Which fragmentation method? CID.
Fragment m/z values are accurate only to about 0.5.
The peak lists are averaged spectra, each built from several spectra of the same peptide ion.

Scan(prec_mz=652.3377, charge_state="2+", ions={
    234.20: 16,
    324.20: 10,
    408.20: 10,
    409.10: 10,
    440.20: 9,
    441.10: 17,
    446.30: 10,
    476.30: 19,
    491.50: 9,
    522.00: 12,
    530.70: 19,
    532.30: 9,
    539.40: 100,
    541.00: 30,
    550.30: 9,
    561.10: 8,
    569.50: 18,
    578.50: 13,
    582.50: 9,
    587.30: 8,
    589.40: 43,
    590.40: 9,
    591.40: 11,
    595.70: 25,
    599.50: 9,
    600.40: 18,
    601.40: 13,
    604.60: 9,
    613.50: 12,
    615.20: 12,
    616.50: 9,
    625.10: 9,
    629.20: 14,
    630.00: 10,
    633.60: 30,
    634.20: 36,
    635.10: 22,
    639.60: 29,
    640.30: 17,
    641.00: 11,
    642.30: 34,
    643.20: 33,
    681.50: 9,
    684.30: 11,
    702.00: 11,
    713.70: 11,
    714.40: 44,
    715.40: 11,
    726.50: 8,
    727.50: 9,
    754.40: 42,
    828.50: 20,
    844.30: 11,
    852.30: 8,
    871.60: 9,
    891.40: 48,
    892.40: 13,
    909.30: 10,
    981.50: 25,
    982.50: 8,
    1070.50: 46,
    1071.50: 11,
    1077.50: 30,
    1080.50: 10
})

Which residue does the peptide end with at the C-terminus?
That is lysine (K).

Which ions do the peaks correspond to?
* 234.20 = y(2)
* 446.30 = y(7)++
* 476.30 = y(4)
* 532.30 = b(4)-H2O
* 539.40 = y(8)++
* 550.30 = b(4)
* 591.40 = y(5)
* 754.40 = y(6)
* 828.50 = b(6)
* 891.40 = y(7)
* 892.40 = y(7) isotope
* 1070.50 = b(8)
* 1071.50 = b(8) isotope
* 1077.50 = y(8)

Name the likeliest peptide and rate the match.
LLWHYDLESK - confident, 99%

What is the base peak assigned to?
The peak at m/z 539.40 is assigned to y(8)++, which represents the last 8 residues (WHYDLESK), charge 2+.

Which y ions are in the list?
y2, y4, y5, y6, y7 and y8.

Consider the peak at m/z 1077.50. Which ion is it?
The identity of the m/z 1077.50 peak is y(8): the last 8 residues (WHYDLESK), charge 1+.

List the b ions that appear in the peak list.
b4, b6 and b8.